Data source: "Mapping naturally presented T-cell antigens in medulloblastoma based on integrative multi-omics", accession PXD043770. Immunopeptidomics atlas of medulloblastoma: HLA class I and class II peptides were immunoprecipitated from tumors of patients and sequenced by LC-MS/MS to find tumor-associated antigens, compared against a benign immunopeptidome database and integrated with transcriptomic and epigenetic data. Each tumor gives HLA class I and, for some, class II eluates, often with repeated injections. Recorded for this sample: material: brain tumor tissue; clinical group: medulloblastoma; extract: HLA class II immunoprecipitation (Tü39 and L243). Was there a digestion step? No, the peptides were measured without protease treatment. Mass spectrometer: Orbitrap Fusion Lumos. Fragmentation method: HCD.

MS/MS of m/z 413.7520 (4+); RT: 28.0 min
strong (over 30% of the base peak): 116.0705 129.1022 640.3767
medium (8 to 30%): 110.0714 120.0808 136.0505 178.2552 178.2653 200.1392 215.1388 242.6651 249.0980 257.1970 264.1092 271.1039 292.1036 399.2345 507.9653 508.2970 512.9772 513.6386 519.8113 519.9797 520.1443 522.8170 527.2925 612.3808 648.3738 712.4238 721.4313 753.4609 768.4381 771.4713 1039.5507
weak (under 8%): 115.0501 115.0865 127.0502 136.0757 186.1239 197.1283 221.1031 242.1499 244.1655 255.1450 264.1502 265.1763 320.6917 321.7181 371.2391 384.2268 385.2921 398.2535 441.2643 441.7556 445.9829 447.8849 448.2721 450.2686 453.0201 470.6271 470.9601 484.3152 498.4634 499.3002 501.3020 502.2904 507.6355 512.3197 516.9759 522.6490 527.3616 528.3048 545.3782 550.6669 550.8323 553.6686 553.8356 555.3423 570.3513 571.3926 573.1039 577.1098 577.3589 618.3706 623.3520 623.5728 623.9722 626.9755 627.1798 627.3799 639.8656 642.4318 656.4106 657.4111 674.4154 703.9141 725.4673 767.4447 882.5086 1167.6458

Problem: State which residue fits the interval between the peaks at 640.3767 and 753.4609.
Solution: The gap comes to 113.0842. The residue that fits is leucine or isoleucine (L/I), residue mass 113.0841.

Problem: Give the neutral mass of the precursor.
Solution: 1650.979 Da, which is the difference m/z − 1.00728 multiplied by 4.

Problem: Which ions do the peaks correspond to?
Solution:
- 116.0705: y1
- 244.1655: y2
- 571.3926: y5
- 642.4318: y6
- 321.7181: y6²⁺
- 771.4713: y7
- 450.2686: y8²⁺
- 627.3799: y11²⁺
- 470.6271: y12³⁺
- 513.6386: y13³⁺
- 399.2345: b3
- 512.3197: b4
- 640.3767: b5
- 320.6917: b5²⁺
- 753.4609: b6
- 441.2643: b7²⁺
- 512.9772: b13³⁺
- 882.5086: y8-NH3
- 441.7556: y8-NH3²⁺
- 618.3706: y11-H2O²⁺
- 623.3520: b5-NH3
- 215.1388: a2
- 371.2391: a3
- 612.3808: a5
- 725.4673: a6
- 385.2921: int KKK
- 398.2535: int RIQ
- 527.2925: int ERIQ
- 470.9601: y12³⁺ M+1

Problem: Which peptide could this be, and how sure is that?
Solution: {"LERIQIQEAAKKKP": "confident"}

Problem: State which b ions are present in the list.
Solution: b3, b4, b5, b6, b7 and b13.